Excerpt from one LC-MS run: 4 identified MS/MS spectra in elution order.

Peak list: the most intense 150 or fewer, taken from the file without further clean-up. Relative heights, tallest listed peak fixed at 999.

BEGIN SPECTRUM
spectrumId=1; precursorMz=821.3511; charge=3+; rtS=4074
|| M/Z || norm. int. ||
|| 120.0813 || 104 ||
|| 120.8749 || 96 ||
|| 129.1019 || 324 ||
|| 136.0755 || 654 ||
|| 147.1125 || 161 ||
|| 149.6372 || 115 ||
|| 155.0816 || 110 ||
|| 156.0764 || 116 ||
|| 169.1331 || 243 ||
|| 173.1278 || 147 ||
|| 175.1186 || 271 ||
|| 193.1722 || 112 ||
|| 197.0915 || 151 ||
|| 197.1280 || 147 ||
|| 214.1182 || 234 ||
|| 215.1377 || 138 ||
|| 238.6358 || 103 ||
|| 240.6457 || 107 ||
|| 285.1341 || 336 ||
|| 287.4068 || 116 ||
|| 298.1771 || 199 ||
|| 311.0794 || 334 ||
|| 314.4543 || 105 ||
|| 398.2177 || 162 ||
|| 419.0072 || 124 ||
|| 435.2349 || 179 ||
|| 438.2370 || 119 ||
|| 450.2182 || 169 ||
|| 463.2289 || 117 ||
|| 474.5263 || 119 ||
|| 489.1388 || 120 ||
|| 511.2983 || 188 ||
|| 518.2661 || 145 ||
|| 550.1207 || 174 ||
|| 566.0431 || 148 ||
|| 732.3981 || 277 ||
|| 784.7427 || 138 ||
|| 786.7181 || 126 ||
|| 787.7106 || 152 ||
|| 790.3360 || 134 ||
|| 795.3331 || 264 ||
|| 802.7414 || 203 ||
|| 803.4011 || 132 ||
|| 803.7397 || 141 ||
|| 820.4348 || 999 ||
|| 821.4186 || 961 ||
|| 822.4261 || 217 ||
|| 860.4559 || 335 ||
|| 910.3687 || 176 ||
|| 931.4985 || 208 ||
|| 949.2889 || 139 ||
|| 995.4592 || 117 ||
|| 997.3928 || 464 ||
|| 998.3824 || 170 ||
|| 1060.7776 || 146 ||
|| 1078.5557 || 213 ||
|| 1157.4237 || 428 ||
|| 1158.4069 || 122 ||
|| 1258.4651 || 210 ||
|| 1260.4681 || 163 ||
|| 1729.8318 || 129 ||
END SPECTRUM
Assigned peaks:
imm. Y: 136.0755
y9: 997.3928
y10: 1157.4237
y1-H2O: 129.1019
y7: 795.3331
b2: 214.1182
y11: 1258.4651
internal PVT: 298.1771
y8: 910.3687
y4: 450.2182
y1: 147.1125
b2-NH3: 197.0915
Proposed peptide: VNPVTSLSENYTC[Carbamidomethyl]SDSEESSEK, probability 90%
Mods: carbamidomethylation on C13; Molecular formula: C99H156N26O45S; Precursor error: -5.0 ppm; Protein match: cGMP-inhibited 3',5'-cyclic phosphodiesterase 3A (PDE3A, Q14432)

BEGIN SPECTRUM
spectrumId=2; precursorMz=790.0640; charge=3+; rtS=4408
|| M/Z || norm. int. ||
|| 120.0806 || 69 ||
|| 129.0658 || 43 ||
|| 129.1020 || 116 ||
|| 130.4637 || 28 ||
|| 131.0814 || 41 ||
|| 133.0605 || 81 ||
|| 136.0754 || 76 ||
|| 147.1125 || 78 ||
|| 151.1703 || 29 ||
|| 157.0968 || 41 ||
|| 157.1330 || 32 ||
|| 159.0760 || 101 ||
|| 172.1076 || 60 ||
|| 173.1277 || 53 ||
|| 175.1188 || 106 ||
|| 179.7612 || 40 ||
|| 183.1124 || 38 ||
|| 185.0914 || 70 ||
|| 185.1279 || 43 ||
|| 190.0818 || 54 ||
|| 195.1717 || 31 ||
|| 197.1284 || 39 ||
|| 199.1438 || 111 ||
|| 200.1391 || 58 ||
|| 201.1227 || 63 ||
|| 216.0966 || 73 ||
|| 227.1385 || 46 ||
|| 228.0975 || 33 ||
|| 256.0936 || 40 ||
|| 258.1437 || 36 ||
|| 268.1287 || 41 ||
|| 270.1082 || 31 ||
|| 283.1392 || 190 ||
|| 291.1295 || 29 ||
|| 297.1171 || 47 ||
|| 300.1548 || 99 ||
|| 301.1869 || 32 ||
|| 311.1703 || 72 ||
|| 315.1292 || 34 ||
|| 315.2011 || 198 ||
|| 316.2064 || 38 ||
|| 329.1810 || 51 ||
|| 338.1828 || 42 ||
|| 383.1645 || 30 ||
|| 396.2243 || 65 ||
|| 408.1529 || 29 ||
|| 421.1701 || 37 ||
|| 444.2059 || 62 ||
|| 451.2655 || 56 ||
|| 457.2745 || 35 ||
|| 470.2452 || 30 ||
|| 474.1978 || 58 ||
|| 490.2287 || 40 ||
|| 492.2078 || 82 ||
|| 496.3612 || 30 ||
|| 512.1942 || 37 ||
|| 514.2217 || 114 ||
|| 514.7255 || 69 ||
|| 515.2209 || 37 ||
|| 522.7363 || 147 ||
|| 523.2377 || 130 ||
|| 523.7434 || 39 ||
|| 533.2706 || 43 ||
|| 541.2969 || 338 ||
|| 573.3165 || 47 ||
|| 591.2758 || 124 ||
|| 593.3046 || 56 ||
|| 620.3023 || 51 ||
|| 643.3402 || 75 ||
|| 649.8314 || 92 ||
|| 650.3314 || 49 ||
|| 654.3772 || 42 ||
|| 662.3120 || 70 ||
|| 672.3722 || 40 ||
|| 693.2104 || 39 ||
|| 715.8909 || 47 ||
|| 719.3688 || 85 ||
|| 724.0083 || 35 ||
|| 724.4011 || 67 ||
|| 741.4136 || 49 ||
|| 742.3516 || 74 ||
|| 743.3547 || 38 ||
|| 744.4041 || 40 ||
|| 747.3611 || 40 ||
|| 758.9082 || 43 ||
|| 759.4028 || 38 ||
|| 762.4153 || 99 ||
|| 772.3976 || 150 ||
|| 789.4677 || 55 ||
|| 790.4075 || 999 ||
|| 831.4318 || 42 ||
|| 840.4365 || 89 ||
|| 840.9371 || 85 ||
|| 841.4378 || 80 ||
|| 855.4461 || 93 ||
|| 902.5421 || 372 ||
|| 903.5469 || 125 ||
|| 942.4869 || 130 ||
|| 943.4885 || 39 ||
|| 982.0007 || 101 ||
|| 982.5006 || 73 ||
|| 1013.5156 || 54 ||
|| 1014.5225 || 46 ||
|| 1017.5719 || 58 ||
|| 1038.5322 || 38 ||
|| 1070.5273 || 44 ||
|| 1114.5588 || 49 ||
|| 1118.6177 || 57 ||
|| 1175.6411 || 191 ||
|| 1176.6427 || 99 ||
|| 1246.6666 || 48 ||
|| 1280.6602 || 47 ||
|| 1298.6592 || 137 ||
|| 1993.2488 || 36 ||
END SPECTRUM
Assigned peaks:
y5: 541.2969
y3: 315.2011
internal QPG: 283.1392
y13: 1298.6592
y1-H2O: 129.1020
b8: 855.4461
y13 2+: 649.8314
y1: 147.1125
b3-H2O: 311.1703
b7: 724.4011
internal PGQL: 396.2243
b2: 201.1227
internal PSTAS: 444.2059
y2-H2O: 200.1391
b6-H2O: 593.3046
y10: 1013.5156
a2: 173.1277
b3: 329.1810
y13 2+ M+1: 650.3314
y7: 741.4136
y11: 1114.5588
y13-H2O: 1280.6602
y10 M+1: 1014.5225
b10: 1070.5273
y6: 654.3772
b2-H2O: 183.1124
y3 M+1: 316.2064
a3: 301.1869
Proposed peptide: LSQPGQLMSQPSTASNSLPEPAK, probability 99%
Mods: none; Molecular formula: C100H166N28O36S; Precursor error: -1.6 ppm; Protein match: Inhibitor of nuclear factor kappa-B kinase subunit beta (IKBKB, O14920)

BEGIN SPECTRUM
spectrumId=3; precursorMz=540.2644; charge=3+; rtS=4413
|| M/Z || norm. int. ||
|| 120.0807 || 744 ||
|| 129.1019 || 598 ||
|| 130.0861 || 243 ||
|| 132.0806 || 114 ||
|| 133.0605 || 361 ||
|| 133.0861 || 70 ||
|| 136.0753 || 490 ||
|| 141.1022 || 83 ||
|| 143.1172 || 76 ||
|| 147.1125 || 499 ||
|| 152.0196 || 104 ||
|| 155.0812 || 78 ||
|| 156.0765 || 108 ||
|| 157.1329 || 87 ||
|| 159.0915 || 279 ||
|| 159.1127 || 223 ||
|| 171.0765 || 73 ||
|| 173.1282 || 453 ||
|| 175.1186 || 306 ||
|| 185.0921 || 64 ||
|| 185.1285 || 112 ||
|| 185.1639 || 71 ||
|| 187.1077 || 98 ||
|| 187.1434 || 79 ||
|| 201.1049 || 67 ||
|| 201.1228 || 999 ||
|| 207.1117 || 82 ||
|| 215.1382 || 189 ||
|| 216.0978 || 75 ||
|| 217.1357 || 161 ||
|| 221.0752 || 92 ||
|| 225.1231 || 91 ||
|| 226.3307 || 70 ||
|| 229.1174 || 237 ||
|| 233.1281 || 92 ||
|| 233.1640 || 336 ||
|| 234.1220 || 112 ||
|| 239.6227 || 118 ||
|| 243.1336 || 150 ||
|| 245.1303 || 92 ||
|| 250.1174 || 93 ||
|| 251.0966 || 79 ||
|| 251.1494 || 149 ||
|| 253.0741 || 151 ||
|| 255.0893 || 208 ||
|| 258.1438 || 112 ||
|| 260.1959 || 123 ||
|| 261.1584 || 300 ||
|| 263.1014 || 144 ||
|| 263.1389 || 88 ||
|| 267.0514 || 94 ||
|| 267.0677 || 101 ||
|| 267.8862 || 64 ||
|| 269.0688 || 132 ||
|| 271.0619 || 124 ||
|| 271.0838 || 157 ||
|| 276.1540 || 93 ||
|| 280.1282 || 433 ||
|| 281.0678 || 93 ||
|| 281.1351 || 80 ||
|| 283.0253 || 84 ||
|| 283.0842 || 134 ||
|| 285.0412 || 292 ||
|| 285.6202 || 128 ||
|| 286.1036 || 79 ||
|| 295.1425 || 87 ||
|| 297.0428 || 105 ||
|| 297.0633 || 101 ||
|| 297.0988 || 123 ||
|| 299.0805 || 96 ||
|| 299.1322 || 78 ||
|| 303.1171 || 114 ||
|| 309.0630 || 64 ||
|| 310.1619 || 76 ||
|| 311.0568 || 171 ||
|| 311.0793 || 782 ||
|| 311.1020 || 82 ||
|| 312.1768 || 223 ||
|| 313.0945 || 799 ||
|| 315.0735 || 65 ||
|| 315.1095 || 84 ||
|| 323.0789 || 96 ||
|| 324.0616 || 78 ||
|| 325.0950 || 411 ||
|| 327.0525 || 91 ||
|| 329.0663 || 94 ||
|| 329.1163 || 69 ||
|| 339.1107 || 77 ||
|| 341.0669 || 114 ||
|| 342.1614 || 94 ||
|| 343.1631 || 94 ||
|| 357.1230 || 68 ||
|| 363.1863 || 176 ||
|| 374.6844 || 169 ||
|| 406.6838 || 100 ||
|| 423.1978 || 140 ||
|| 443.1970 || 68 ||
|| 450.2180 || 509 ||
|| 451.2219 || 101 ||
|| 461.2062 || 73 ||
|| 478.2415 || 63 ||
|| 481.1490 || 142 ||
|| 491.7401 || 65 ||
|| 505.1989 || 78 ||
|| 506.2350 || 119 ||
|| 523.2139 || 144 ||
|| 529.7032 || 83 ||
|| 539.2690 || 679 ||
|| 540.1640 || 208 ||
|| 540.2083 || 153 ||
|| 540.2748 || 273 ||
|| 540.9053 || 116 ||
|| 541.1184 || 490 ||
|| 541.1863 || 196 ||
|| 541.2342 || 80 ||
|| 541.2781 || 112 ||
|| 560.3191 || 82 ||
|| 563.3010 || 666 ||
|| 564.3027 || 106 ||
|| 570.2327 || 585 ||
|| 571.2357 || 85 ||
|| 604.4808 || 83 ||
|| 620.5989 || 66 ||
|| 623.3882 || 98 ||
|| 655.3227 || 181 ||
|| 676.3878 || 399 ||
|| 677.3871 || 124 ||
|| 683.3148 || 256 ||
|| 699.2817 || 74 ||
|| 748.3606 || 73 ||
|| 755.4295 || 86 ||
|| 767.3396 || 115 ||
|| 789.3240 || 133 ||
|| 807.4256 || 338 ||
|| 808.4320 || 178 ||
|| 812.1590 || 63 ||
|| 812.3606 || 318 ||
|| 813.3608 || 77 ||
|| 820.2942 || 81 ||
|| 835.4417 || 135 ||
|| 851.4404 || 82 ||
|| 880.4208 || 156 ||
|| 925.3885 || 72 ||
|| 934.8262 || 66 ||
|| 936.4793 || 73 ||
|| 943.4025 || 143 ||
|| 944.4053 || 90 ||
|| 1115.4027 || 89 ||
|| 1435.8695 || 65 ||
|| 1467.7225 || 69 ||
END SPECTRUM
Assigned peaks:
y5: 563.3010
y1-H2O: 129.1019
b5: 570.2327
y4: 450.2180
y1: 147.1125
y6: 676.3878
y7: 807.4256
b7: 812.3606
b6: 683.3148
y1-NH3: 130.0861
a6: 655.3227
y7 M+1: 808.4320
y3: 363.1863
b2: 251.1494
b8: 943.4025
b4: 423.1978
b5 2+: 285.6202
y6 M+1: 677.3871
b5-CH4SO: 506.2350
y2-H2O: 258.1438
y5 M+1: 564.3027
y4 M+1: 451.2219
b7 2+: 406.6838
b6 2+: 342.1614
y2: 276.1540
b8 M+1: 944.4053
b5 M+1: 571.2357
internal DM[Oxidation]LE: 505.1989
b7 M+1: 813.3608
b7-CH4SO: 748.3606
b8-H2O: 925.3885
Proposed peptide: LHGDM[Oxidation]LEMILSSEK, probability 99%
Mods: oxidation on M5; Molecular formula: C68H115N17O24S2; Precursor error: -1.8 ppm

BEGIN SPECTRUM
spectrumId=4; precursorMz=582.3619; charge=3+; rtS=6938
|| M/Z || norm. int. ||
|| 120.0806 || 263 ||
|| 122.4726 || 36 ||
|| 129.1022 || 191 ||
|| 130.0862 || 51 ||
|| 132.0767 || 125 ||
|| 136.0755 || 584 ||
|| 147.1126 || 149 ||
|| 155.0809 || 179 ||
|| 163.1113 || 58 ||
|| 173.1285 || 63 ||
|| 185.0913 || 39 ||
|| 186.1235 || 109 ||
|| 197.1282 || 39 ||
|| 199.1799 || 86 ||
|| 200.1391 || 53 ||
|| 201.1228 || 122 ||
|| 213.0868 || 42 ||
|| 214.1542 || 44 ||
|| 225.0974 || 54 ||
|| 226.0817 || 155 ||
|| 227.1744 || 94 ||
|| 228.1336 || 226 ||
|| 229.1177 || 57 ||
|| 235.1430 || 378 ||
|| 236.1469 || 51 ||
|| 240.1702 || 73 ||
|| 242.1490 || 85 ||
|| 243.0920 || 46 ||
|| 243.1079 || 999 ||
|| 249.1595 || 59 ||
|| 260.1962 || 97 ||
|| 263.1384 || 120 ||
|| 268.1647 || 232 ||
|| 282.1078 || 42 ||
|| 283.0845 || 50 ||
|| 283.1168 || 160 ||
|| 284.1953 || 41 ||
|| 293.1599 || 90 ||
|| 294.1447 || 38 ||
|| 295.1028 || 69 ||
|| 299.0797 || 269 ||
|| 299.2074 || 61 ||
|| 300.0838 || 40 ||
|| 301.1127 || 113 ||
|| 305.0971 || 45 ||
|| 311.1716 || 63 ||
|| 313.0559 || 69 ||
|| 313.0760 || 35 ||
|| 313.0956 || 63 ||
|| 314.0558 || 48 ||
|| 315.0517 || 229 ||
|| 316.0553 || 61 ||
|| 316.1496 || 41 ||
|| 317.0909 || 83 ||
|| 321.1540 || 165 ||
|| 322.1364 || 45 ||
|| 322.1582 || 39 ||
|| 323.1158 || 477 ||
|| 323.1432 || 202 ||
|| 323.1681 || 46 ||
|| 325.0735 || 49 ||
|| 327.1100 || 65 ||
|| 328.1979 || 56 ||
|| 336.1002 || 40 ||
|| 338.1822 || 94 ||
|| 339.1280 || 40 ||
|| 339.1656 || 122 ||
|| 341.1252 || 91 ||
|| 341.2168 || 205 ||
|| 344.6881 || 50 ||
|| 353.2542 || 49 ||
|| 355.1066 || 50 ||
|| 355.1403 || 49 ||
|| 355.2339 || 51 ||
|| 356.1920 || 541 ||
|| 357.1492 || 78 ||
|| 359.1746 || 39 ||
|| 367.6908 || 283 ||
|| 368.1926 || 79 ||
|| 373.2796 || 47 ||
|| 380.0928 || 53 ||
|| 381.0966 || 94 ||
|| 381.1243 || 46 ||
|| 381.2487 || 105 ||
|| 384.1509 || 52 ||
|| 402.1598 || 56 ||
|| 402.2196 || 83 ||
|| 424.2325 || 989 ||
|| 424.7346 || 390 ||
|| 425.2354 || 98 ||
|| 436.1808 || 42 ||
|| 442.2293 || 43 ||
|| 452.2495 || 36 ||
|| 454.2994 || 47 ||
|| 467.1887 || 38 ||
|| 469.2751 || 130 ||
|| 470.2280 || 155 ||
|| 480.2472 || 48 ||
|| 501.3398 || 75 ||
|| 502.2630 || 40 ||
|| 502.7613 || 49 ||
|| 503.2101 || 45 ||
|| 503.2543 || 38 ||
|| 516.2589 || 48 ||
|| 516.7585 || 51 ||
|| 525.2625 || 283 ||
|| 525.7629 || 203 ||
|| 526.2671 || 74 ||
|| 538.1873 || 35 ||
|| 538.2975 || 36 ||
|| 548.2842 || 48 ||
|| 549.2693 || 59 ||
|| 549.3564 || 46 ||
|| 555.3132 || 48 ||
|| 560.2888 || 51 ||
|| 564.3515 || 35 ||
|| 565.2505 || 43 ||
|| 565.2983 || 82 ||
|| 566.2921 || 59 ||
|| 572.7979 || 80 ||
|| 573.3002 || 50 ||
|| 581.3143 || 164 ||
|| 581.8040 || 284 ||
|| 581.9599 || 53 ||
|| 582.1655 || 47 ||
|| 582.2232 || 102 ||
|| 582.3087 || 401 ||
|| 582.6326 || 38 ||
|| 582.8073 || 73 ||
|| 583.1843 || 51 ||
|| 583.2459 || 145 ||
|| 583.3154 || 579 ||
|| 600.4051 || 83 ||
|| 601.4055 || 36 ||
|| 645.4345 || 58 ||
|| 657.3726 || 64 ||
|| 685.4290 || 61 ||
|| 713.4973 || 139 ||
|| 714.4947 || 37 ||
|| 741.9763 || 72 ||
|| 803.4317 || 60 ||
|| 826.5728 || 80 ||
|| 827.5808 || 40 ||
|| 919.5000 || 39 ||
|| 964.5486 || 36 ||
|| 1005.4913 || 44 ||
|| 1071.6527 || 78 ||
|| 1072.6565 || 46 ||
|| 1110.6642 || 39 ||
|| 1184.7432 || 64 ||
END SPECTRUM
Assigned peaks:
imm. Y: 136.0755
a2: 235.1430
y1-H2O: 129.1022
y1: 147.1126
y6: 713.4973
b2: 263.1384
y2: 260.1962
y5: 600.4051
y7: 826.5728
y9: 1071.6527
y4: 501.3398
y13 2+: 741.9763
y10: 1184.7432
y12 2+: 685.4290
y1-NH3: 130.0862
a2 M+1: 236.1469
y3: 373.2796
y9 M+1: 1072.6565
y7 M+1: 827.5808
b8: 919.5000
y6 M+1: 714.4947
y5 M+1: 601.4055
Proposed peptide: VYIGKLNMILVQILK, probability 99%
Mods: none; Molecular formula: C83H145N19O19S; Precursor error: -2.6 ppm; Protein match: Exportin-1 (XPO1, O14980)

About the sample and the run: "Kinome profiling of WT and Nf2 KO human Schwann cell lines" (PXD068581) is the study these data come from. Sample organism: Homo sapiens. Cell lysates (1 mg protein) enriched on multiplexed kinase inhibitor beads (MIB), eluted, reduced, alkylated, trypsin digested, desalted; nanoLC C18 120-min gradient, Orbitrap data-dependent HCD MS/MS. Proteins were cut into peptides with trypsin. These are HCD spectra acquired on Q Exactive HF.